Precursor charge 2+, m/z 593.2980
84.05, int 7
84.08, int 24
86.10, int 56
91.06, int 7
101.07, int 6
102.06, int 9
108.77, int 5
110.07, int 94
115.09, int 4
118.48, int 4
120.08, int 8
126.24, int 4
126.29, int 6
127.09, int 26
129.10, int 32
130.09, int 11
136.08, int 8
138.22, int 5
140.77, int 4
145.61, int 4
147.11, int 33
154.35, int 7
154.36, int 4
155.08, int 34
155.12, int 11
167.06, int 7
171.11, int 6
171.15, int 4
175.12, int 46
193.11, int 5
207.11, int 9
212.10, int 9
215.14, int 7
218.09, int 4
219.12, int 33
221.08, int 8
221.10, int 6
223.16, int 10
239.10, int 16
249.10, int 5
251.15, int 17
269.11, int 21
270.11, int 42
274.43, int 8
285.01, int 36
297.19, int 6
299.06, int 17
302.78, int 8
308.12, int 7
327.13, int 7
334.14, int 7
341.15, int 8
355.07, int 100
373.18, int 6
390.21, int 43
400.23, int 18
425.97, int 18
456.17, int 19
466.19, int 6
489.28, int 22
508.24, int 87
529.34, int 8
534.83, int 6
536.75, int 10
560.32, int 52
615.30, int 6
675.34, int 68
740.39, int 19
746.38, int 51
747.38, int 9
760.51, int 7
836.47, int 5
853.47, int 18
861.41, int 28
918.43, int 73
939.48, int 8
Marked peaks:
  175.12 y1
  390.21 y3
  489.28 y4
  560.32 y5
  675.34 y6
  746.38 y7
  861.41 y8
  918.43 y9
  508.24 y10++
  536.75 y11++
  171.11 b2
  373.18 y3-NH3
  212.10 int GPG
  270.11 int PGD
  327.13 int GPGD
  341.15 int PGDA
  456.17 int PGDAD
  84.05 immonium Q-NH3
  86.10 immonium L/I
  101.07 immonium Q
Best match: LGPGDADAVSQR
Confidence in the match: 0.99
Chemical formula: C48H80N16O19
Monoisotopic mass: 1184.5786 Da
Intensity explained: 44%
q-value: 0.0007
From protein: Serpin, putative (Spn43Ab, Q9U5W8)
Species: Drosophila melanogaster
Precursor neutral mass: 1184.581 Da

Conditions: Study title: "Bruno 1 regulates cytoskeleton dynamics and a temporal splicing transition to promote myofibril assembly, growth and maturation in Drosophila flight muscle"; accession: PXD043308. The sample originates from Drosophila melanogaster. Conditions of this sample: material: flight muscle. Digested with trypsin. Fragment spectra were generated by HCD and measured on Q Exactive HF.